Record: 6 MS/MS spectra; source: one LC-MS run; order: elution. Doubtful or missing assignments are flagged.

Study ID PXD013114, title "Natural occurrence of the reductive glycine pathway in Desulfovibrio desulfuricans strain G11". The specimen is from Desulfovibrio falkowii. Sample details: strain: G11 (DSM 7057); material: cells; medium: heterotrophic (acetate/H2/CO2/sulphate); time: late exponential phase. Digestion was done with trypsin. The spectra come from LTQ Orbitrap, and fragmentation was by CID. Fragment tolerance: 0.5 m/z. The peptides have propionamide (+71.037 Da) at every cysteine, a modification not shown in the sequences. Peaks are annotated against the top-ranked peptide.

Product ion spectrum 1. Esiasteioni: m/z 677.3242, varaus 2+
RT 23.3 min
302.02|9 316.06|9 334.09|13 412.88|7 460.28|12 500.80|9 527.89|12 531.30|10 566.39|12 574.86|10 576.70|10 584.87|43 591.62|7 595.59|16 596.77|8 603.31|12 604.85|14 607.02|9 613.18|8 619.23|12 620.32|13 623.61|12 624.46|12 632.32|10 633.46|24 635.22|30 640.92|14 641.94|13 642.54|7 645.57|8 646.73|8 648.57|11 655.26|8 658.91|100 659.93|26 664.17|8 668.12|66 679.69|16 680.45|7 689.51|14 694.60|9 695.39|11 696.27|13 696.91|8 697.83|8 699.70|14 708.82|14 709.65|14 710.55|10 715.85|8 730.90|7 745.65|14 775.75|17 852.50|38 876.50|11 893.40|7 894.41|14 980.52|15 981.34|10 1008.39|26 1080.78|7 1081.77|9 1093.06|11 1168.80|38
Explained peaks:
y4 460.28
y6 689.51
y7 852.50
y8 980.52
y9 1081.77
y10 1168.80
y10 2+ 584.87
b8 893.40
b9 1008.39
b8-NH3 876.50
prec-H2O 2+ 668.12
y8 13C 981.34
Proposed peptide: ALSTQYNDDPTK as its M+1 isotope - 0.99
PTMs: none; Chemical formula: C57H89N15O23; Order not fixed by the main ion series: A1-L2, N7-D8, P10-K12

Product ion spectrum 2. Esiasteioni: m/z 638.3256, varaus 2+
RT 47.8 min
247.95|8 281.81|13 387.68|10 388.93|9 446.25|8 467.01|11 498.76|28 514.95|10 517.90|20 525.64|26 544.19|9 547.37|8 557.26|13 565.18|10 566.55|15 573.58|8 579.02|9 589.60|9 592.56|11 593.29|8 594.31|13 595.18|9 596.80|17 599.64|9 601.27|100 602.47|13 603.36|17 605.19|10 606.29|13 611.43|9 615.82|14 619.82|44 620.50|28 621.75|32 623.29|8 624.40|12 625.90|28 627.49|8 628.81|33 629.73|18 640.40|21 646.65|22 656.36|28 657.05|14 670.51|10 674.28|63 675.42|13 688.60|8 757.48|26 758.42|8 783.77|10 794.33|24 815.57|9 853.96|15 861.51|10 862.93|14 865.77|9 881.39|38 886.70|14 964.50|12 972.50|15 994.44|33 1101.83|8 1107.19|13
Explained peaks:
y5 601.27
y7 757.48
b6 674.28
b5-H2O 557.26
b6-H2O 656.36
prec-H2O 2+ 628.81
b6 13C 675.42
y7 13C 758.42
Proposed peptide: FLQEGVPEAER as its M+1 isotope - 0.25

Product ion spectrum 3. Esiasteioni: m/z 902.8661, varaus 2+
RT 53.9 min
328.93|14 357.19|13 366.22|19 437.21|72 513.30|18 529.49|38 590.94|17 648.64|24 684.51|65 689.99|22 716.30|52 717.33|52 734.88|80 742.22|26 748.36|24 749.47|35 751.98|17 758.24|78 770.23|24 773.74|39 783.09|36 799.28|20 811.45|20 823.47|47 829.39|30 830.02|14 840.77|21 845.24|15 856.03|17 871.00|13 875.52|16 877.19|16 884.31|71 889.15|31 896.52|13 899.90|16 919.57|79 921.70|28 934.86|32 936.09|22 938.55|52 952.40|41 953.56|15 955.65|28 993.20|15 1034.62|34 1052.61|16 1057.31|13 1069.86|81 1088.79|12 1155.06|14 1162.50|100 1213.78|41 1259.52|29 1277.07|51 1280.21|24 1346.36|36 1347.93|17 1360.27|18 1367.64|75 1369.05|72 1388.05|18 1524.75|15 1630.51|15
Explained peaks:
y11 1213.78
y13 1367.64
y13 2+ 684.51
y14 2+ 758.24
b3 437.21
b14-H2O 1524.75
Proposed peptide: CDFPGGSPEDSYESSR as its M+1 isotope - 0.35

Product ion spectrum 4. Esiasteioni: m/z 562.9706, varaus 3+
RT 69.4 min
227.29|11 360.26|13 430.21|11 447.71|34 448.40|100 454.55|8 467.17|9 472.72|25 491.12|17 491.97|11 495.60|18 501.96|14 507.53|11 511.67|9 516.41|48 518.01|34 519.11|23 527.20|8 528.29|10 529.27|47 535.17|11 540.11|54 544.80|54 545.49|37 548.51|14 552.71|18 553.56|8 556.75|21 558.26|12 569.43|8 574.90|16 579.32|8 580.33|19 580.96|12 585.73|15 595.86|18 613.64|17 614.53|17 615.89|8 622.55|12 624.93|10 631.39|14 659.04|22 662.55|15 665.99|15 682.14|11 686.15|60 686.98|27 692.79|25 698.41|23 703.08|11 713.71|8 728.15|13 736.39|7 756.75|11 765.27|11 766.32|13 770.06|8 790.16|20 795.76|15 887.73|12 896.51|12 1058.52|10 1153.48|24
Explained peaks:
y3 360.26
y5 516.41
y9 896.51
y11 2+ 548.51
y13 2+ 662.55
b9 2+ 472.72
b10 2+ 529.27
b11 2+ 585.73
b12 2+ 614.53
b14 2+ 728.15
b15 2+ 756.75
prec-H2O 3+ 556.75
Proposed peptide: YQAEVAQPGLIGVQGR as its M+1 isotope - 0.80

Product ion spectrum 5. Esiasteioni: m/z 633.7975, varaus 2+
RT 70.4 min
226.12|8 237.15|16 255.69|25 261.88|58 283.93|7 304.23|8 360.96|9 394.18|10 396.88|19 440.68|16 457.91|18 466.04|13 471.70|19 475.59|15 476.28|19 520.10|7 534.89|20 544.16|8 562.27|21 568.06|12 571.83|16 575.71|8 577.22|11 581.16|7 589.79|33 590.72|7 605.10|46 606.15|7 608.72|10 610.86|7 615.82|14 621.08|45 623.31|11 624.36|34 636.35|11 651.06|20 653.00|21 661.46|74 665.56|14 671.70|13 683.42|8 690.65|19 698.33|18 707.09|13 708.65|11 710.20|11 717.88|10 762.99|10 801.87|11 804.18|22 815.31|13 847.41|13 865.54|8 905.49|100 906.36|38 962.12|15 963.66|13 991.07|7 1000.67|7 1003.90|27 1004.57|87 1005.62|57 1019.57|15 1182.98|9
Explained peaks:
y2 304.23
y5 661.46
y7 905.49
y8 1004.57
y9 2+ 589.79
b4 476.28
b7 815.31
prec-H2O 2+ 624.36
y7 13C 906.36
y8 13C 1005.62
Proposed peptide: SCVDEPLFER as its M+1 isotope - 0.99
PTMs: only the fixed ones; Chemical formula: C54H84N14O19S; Order not fixed by the main ion series: P6-L7, E9-R10

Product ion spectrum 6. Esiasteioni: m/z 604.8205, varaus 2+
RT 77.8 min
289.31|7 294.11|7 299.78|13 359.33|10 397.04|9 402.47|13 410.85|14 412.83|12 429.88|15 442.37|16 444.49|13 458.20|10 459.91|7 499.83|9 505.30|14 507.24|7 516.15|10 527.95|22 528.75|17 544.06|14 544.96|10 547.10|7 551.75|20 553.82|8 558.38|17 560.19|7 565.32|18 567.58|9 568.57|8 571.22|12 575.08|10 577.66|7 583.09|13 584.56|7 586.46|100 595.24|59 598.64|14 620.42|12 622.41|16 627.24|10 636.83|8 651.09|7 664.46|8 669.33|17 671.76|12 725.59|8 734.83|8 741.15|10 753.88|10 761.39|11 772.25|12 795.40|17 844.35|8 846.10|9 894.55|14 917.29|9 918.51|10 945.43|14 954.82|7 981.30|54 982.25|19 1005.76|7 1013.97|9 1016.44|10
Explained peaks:
y2 289.31
y5 664.46
y7 894.55
y8 981.30
b7 772.25
b9-NH3 1016.44
prec-H2O 2+ 595.24
y8 13C 982.25
Proposed peptide: ILSTEIDFNR as its M+1 isotope - 0.99
PTMs: none; Chemical formula: C53H86N14O18; Order not fixed by the main ion series: T4-E5, I6-D7, N9-R10